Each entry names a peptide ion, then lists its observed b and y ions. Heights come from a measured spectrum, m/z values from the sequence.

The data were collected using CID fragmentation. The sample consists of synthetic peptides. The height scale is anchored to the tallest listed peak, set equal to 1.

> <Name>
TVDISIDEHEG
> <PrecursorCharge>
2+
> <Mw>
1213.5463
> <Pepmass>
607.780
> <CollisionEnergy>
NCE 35
Ion m/z,INTENSITY,Ion
201.123,0.180,b2
316.150,0.240,b3
342.141,0.050,y3
393.667,0.010,y7^2+
429.234,0.160,b4
450.209,0.020,y8^2+
471.183,0.080,y4
505.743,0.040,b9^2+
507.722,0.070,y9^2+
516.266,0.900,b5
557.257,0.100,y10^2+
570.264,0.110,b10^2+
586.210,0.290,y5
629.350,0.110,b6
699.294,0.470,y6
744.377,0.040,b7
786.326,0.760,y7
873.420,0.020,b8
899.411,0.170,y8
1010.479,0.030,b9
1014.437,1.000,y9
END

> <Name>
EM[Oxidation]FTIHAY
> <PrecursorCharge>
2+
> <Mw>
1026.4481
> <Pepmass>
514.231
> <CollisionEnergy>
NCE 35
Ion m/z,INTENSITY,Ion
182.081,0.125,y1
253.118,0.083,y2
277.085,0.042,b2
376.192,0.042,y6^2+
390.177,1.000,y3
423.694,0.167,b7^2+
424.154,0.042,b3
503.261,0.708,y4
604.309,0.917,y5
751.377,0.583,y6
846.381,0.083,b7
END

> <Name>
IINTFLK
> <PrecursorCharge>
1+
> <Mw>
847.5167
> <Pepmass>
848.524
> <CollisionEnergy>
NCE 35
Ion m/z,INTENSITY,Ion
260.197,0.125,y2
341.218,0.028,b3
407.265,0.444,y3
442.266,0.153,b4
508.313,0.375,y4
589.334,0.528,b5
622.356,1.000,y5
702.419,0.569,b6
735.440,0.417,y6
END

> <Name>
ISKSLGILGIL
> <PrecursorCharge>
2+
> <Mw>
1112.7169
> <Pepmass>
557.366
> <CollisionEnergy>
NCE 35
Ion m/z,INTENSITY,Ion
201.123,0.030,b2
245.186,0.080,y2
302.207,0.080,y3
329.218,0.050,b3
406.766,0.040,b8^2+
415.292,0.500,y4
416.250,0.100,b4
435.276,0.140,b9^2+
457.308,0.070,y9^2+
491.818,0.550,b10^2+
500.824,0.240,y10^2+
528.376,0.810,y5
529.334,1.000,b5
585.397,0.140,y6
586.356,0.140,b6
698.481,0.050,y7
699.440,0.620,b7
785.513,0.060,y8
812.524,0.350,b8
869.545,0.370,b9
913.608,0.120,y9
982.630,0.130,b10
1000.640,0.070,y10
END

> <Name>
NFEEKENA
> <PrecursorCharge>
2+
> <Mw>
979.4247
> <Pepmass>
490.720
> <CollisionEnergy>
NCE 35
Ion m/z,INTENSITY,Ion
204.098,0.030,y2
262.119,0.410,b2
333.140,0.030,y3
360.164,0.040,y6^2+
389.174,0.070,b6^2+
391.161,0.130,b3
433.698,0.180,y7^2+
446.196,0.270,b7^2+
461.235,0.080,y4
520.204,0.070,b4
590.278,0.240,y5
648.299,0.040,b5
719.321,1.000,y6
777.341,0.060,b6
END

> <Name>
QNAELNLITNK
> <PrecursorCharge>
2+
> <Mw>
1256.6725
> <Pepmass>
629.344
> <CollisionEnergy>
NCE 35
Ion m/z,INTENSITY,Ion
243.109,0.135,b2
261.156,0.124,y2
294.689,0.191,y5^2+
314.146,0.079,b3
362.203,0.910,y3
408.253,0.022,y7^2+
443.188,0.067,b4
472.774,0.045,y8^2+
475.287,0.573,y4
508.293,0.090,y9^2+
556.273,0.180,b5
565.314,0.135,y10^2+
588.372,0.472,y5
670.315,0.079,b6
702.414,0.865,y6
783.400,0.101,b7
815.499,1.000,y7
896.484,0.112,b8
944.541,0.405,y8
997.531,0.034,b9
1015.578,0.371,y9
1111.574,0.315,b10
1129.621,0.169,y10
END

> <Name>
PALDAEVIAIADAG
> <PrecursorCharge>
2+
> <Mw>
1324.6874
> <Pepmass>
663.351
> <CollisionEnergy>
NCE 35
Ion m/z,INTENSITY,Ion
262.103,0.046,y3
333.140,0.279,y4
397.208,0.023,b4
446.225,0.209,y5
468.245,0.116,b5
517.262,0.651,y6
597.288,0.279,b6
630.346,0.279,y7
696.356,0.326,b7
729.414,0.093,y8
809.440,0.907,b8
858.457,0.163,y9
880.477,0.302,b9
993.562,1.000,b10
1064.599,0.093,b11
1179.626,0.070,b12
END

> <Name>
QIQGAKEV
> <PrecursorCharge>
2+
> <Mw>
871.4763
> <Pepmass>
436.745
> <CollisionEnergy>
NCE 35
Ion m/z,INTENSITY,Ion
242.150,0.350,b2
247.129,0.090,y2
313.685,0.080,b6^2+
316.174,0.090,y6^2+
370.208,0.360,b3
372.716,0.330,y7^2+
375.224,0.270,y3
378.206,0.860,b7^2+
427.230,1.000,b4
446.261,0.100,y4
498.267,0.610,b5
503.282,0.870,y5
626.362,0.280,b6
631.341,0.390,y6
744.425,0.020,y7
755.405,0.800,b7
END

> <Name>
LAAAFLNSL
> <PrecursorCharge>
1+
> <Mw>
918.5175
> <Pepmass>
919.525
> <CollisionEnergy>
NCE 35
Ion m/z,INTENSITY,Ion
327.203,0.030,b4
333.177,0.050,y3
446.261,0.180,y4
474.271,0.270,b5
587.355,0.770,b6
593.329,0.290,y5
664.366,0.130,y6
701.398,0.340,b7
735.404,0.320,y7
788.430,1.000,b8
806.441,0.260,y8
END

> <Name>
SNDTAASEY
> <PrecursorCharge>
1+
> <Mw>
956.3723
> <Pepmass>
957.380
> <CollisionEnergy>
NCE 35
Ion m/z,INTENSITY,Ion
398.156,0.020,y3
418.157,0.030,b4
469.193,0.030,y4
489.194,0.130,b5
540.230,0.070,y5
560.231,0.300,b6
641.278,0.060,y6
647.263,0.260,b7
756.305,0.010,y7
776.306,1.000,b8
END

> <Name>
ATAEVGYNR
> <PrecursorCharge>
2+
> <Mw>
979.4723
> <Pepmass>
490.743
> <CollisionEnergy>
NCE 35
Ion m/z,INTENSITY,Ion
173.092,0.090,b2
175.119,0.230,y1
244.129,0.040,b3
255.127,0.030,y4^2+
289.162,0.110,y2
304.661,0.050,y5^2+
369.182,0.060,y6^2+
373.172,0.210,b4
404.701,0.230,y7^2+
452.225,0.290,y3
455.225,0.240,y8^2+
472.240,0.970,b5
509.247,1.000,y4
529.262,0.150,b6
608.315,0.430,y5
692.325,0.070,b7
737.358,0.180,y6
806.368,0.060,b8
808.395,0.290,y7
END

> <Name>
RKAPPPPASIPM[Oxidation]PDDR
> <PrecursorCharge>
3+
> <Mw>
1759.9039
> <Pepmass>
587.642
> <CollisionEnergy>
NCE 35
Ion m/z,INTENSITY,Ion
175.119,0.020,y1
227.150,0.020,b4^2+
251.616,0.040,y4^2+
275.677,0.051,b5^2+
285.203,0.010,b2
290.146,0.091,y2
324.203,0.071,b6^2+
325.134,0.020,y5^2+
372.729,0.040,b7^2+
373.661,0.333,y6^2+
408.248,0.071,b8^2+
430.203,0.030,y7^2+
451.764,0.151,b9^2+
453.293,0.051,b4
473.719,0.040,y8^2+
502.226,0.162,y4
508.306,0.626,b10^2+
509.237,0.374,y9^2+
550.346,0.061,b5
556.832,0.081,b11^2+
557.763,0.061,y10^2+
606.290,0.010,y11^2+
630.350,0.030,b12^2+
647.399,0.020,b6
649.261,0.030,y5
654.816,0.020,y12^2+
703.343,0.040,y13^2+
736.390,0.131,b14^2+
744.452,0.051,b7
746.314,1.000,y6
793.903,0.040,b15^2+
802.909,0.020,y15^2+
815.489,0.040,b8
859.398,0.020,y7
902.521,0.030,b9
946.430,0.051,y8
1015.605,0.141,b10
1017.467,0.040,y9
1114.520,0.040,y10
END